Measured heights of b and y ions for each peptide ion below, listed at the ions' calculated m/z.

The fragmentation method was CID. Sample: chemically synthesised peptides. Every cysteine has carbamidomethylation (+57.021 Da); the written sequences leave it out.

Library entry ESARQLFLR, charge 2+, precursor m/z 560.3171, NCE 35
175.119, 147 <y1>
217.082, 4 <b2>
288.119, 81 <b3>
288.203, 81 <y2>
416.719, 36 <b7²⁺>
416.761, 36 <y6²⁺>
435.271, 240 <y3>
444.220, 88 <b4>
452.280, 57 <y7²⁺>
473.261, 8 <b8²⁺>
495.796, 1000 <y8²⁺>
548.355, 149 <y4>
572.279, 23 <b5>
676.414, 256 <y5>
685.363, 91 <b6>
832.431, 170 <b7>
832.515, 170 <y6>
903.552, 1 <y7>
945.515, 255 <b8>

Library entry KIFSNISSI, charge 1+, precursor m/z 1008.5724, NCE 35
306.166, 2 <y3>
389.255, 44 <b3>
419.250, 9 <y4>
476.287, 75 <b4>
533.293, 7 <y5>
590.330, 92 <b5>
620.325, 26 <y6>
703.414, 1000 <b6>
767.393, 99 <y7>
790.446, 468 <b7>
877.478, 587 <b8>
880.477, 63 <y8>

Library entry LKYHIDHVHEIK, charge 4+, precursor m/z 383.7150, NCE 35
147.113, 92 <y1>
176.104, 2 <y4³⁺>
181.441, 16 <b4³⁺>
195.123, 9 <y3²⁺>
203.128, 10 <b3²⁺>
209.127, 23 <y5³⁺>
219.136, 9 <b5³⁺>
242.186, 101 <b2>
257.478, 42 <b6³⁺>
260.197, 251 <y2>
263.653, 144 <y4²⁺>
271.658, 60 <b4²⁺>
293.156, 6 <y7³⁺>
303.164, 42 <b7³⁺>
313.187, 128 <y5²⁺>
328.200, 94 <b5²⁺>
330.850, 108 <y8³⁺>
336.187, 75 <b8³⁺>
376.537, 20 <y9³⁺>
389.239, 14 <y3>
405.250, 37 <b3>
424.888, 709 <b10³⁺>
430.891, 1000 <y10³⁺>
439.230, 177 <y7²⁺>
454.243, 212 <b7²⁺>
462.582, 134 <b11³⁺>
473.589, 697 <y11³⁺>
495.772, 260 <y8²⁺>
526.298, 147 <y4>
542.309, 82 <b4>
564.301, 68 <y9²⁺>
572.307, 110 <b9²⁺>
625.367, 35 <y5>
636.828, 180 <b10²⁺>
645.833, 71 <y10²⁺>
655.393, 6 <b5>
709.881, 1 <y11²⁺>
762.426, 9 <y6>
770.420, 6 <b6>
877.453, 5 <y7>
907.478, 6 <b7>
990.537, 6 <y8>
1006.547, 1 <b8>

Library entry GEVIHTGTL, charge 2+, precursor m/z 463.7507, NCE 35
132.102, 21 <y1>
187.071, 440 <b2>
233.150, 67 <y2>
286.140, 352 <b3>
290.171, 17 <y3>
319.169, 7 <b6²⁺>
321.184, 9 <y6²⁺>
370.719, 584 <y7²⁺>
391.219, 221 <y4>
398.203, 363 <b8²⁺>
399.224, 177 <b4>
435.240, 96 <y8²⁺>
528.278, 380 <y5>
536.283, 394 <b5>
637.330, 42 <b6>
641.362, 764 <y6>
694.352, 84 <b7>
740.430, 1000 <y7>
795.400, 563 <b8>

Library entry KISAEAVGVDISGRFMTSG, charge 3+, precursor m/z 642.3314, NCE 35
242.186, 24 <b2>
264.119, 101 <y3>
265.153, 7 <b5²⁺>
329.218, 38 <b3>
349.668, 9 <y6²⁺>
350.205, 8 <b7²⁺>
378.179, 15 <y7²⁺>
395.159, 36 <y4>
400.255, 52 <b4>
421.695, 31 <y8²⁺>
428.250, 61 <b9²⁺>
478.237, 63 <y9²⁺>
485.764, 87 <b10²⁺>
529.298, 191 <b5>
535.750, 118 <y10²⁺>
542.228, 177 <y5>
542.306, 177 <b11²⁺>
585.822, 233 <b12²⁺>
600.335, 119 <b6>
614.333, 1000 <b13²⁺>
663.330, 25 <y13²⁺>
692.383, 198 <b14²⁺>
698.329, 80 <y6>
698.848, 80 <y14²⁺>
699.404, 71 <b7>
755.350, 176 <y7>
756.425, 129 <b8>
763.369, 74 <y15²⁺>
765.917, 280 <b15²⁺>
798.888, 76 <y16²⁺>
831.438, 978 <b16²⁺>
855.493, 91 <b9>
881.961, 601 <b17²⁺>
898.946, 292 <y18²⁺>
925.477, 54 <b18²⁺>
955.467, 37 <y9>
970.520, 81 <b10>
1070.494, 46 <y10>
1083.604, 23 <b11>
1169.562, 15 <y11>
1170.636, 12 <b12>
1226.583, 3 <y12>
1227.658, 5 <b13>

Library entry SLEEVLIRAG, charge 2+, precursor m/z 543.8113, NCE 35
201.123, 28 <b2>
303.178, 265 <y3>
314.711, 2 <y6²⁺>
330.166, 22 <b3>
379.232, 1 <y7²⁺>
416.262, 200 <y4>
443.753, 53 <y8²⁺>
459.209, 42 <b4>
470.777, 1000 <b8²⁺>
500.295, 4 <y9²⁺>
506.295, 344 <b9²⁺>
529.346, 191 <y5>
558.277, 85 <b5>
628.414, 68 <y6>
671.361, 151 <b6>
757.457, 65 <y7>
784.445, 196 <b7>
886.499, 78 <y8>
940.546, 324 <b8>
999.583, 1 <y9>
1011.583, 1 <b9>

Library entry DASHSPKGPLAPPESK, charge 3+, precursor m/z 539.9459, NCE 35
187.071, 26 <b2>
230.624, 1 <y4²⁺>
234.145, 325 <y2>
274.103, 12 <b3>
279.150, 59 <y5²⁺>
298.127, 1 <b6²⁺>
314.669, 13 <y6²⁺>
362.175, 24 <b7²⁺>
363.187, 8 <y3>
371.211, 4 <y7²⁺>
390.685, 13 <b8²⁺>
411.162, 90 <b4>
419.737, 105 <y8²⁺>
439.212, 45 <b9²⁺>
448.248, 50 <y9²⁺>
460.240, 52 <y4>
495.754, 134 <b10²⁺>
498.194, 155 <b5>
512.295, 58 <y10²⁺>
531.272, 159 <b11²⁺>
557.293, 484 <y5>
560.822, 132 <y11²⁺>
579.799, 67 <b12²⁺>
595.247, 22 <b6>
604.338, 379 <y12²⁺>
628.325, 230 <b13²⁺>
628.330, 230 <y6>
672.867, 157 <y13²⁺>
692.846, 1000 <b14²⁺>
716.383, 184 <y14²⁺>
723.342, 126 <b7>
736.362, 97 <b15²⁺>
741.414, 69 <y7>
751.902, 5 <y15²⁺>
780.363, 40 <b8>
838.467, 26 <y8>
877.416, 6 <b9>
895.488, 67 <y9>
990.500, 16 <b10>
1023.583, 1 <y10>
1061.537, 154 <b11>
1120.636, 11 <y11>
1158.590, 2 <b12>
1207.668, 3 <y12>

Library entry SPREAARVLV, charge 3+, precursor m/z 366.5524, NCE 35
118.086, 43 <y1>
171.100, 1 <b3²⁺>
185.092, 5 <b2>
231.170, 14 <y2>
235.622, 8 <b4²⁺>
271.140, 30 <b5²⁺>
279.192, 3 <y5²⁺>
306.659, 10 <b6²⁺>
314.711, 4 <y6²⁺>
330.239, 3 <y3>
341.193, 1 <b3>
379.232, 1 <y7²⁺>
384.709, 26 <b7²⁺>
434.243, 91 <b8²⁺>
457.283, 20 <y8²⁺>
470.236, 6 <b4>
486.340, 21 <y4>
490.785, 1000 <b9²⁺>
505.809, 50 <y9²⁺>
541.273, 6 <b5>
557.377, 30 <y5>
612.310, 1 <b6>
628.414, 5 <y6>
757.457, 1 <y7>

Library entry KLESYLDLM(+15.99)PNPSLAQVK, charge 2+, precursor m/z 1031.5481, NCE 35
371.229, 23 <b3>
374.240, 18 <y3>
445.277, 76 <y4>
458.261, 17 <b4>
477.274, 4 <y9²⁺>
550.792, 3 <y10²⁺>
555.281, 3 <b9²⁺>
558.361, 31 <y5>
607.334, 4 <y11²⁺>
621.324, 59 <b5>
645.393, 17 <y6>
709.355, 18 <b12²⁺>
721.390, 35 <y13²⁺>
734.408, 144 <b6>
742.446, 219 <y7>
752.871, 11 <b13²⁺>
802.921, 5 <y14²⁺>
809.413, 14 <b14²⁺>
846.437, 7 <y15²⁺>
849.435, 358 <b7>
856.489, 39 <y8>
908.961, 13 <b16²⁺>
910.959, 10 <y16²⁺>
953.541, 1000 <y9>
958.495, 76 <b17²⁺>
962.519, 263 <b8>
967.501, 32 <y17²⁺>
1100.577, 252 <y10>
1109.555, 396 <b9>
1206.608, 10 <b10>
1213.661, 338 <y11>
1320.650, 113 <b11>
1328.688, 211 <y12>
1417.703, 6 <b12>
1441.772, 120 <y13>
1504.735, 16 <b13>
1604.835, 26 <y14>
1617.819, 54 <b14>
1688.856, 38 <b15>
1691.867, 51 <y15>
1816.915, 23 <b16>
1820.910, 11 <y16>
1915.983, 7 <b17>
1933.994, 5 <y17>

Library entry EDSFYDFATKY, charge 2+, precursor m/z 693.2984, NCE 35
245.077, 50 <b2>
310.176, 406 <y2>
315.168, 9 <y5²⁺>
332.109, 40 <b3>
411.224, 330 <y3>
454.213, 3 <y7²⁺>
479.177, 68 <b4>
482.261, 574 <y4>
527.748, 53 <y8²⁺>
571.264, 34 <y9²⁺>
602.761, 278 <b10²⁺>
628.777, 8 <y10²⁺>
629.329, 427 <y5>
642.241, 213 <b5>
744.356, 966 <y6>
757.268, 195 <b6>
904.336, 223 <b7>
907.420, 1000 <y7>
975.373, 293 <b8>
1054.488, 219 <y8>
1076.421, 711 <b9>
1141.520, 301 <y9>
1204.516, 641 <b10>
1256.547, 11 <y10>